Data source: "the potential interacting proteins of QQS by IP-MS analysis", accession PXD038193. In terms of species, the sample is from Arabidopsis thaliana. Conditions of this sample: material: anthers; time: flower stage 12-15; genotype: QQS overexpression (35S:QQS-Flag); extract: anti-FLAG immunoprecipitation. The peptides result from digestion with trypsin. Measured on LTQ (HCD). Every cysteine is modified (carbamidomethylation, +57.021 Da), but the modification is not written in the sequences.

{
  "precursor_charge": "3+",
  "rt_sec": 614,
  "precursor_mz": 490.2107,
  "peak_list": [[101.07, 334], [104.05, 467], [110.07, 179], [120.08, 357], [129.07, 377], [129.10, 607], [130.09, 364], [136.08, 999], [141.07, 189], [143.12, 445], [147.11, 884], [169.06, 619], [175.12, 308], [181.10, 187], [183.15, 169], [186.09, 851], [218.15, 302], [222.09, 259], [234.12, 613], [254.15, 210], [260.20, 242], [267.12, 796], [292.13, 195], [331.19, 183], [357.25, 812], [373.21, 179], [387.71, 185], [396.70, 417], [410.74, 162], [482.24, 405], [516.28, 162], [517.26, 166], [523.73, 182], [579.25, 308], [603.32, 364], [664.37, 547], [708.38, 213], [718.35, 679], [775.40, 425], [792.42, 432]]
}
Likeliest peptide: MYQYGDGHGSPEK - moderate, 80%; alternatively something else - very weak, 20%
Fragment annotation:
* 101.07 = imm(Q)
* 104.05 = imm(M)
* 110.07 = imm(H)
* 129.10 = y1-H2O
* 130.09 = y1-NH3
* 136.08 = imm(Y)
* 147.11 = y1
* 267.12 = a2
* 373.21 = y3
* 517.26 = y5
* 523.73 = y10 2+
* 579.25 = y11-NH3 2+